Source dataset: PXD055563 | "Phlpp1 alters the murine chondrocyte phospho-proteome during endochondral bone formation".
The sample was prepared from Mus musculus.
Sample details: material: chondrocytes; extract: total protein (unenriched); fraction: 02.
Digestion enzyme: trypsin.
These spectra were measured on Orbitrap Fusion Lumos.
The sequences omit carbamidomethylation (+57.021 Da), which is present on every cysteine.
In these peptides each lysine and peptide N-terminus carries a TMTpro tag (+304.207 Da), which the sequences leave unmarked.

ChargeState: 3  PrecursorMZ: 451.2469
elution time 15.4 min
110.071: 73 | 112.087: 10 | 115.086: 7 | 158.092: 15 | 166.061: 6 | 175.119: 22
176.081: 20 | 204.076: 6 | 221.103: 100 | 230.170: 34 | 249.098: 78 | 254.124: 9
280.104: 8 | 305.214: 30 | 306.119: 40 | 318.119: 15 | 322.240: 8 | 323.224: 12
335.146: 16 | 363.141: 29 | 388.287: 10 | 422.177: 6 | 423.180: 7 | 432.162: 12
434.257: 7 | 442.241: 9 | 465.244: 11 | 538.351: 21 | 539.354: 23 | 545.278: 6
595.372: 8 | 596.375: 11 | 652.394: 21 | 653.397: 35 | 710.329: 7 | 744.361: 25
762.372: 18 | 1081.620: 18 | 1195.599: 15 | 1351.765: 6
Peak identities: 175.119 is y1, 762.372 is y8, 434.257 is b1, 158.092 is y1-NH3, 744.361 is y8-H2O, 112.087 is imm. R-NH3, 305.214 is whole tag
Potential peptides:
#1 ERPTTSSGGR [probable, 90%]
Precursor error: +0.9 ppm | Bond coverage: 3 of 9 | Precursor neutral mass: 1350.719 Da | Residues whose order the peaks leave open: P3-G9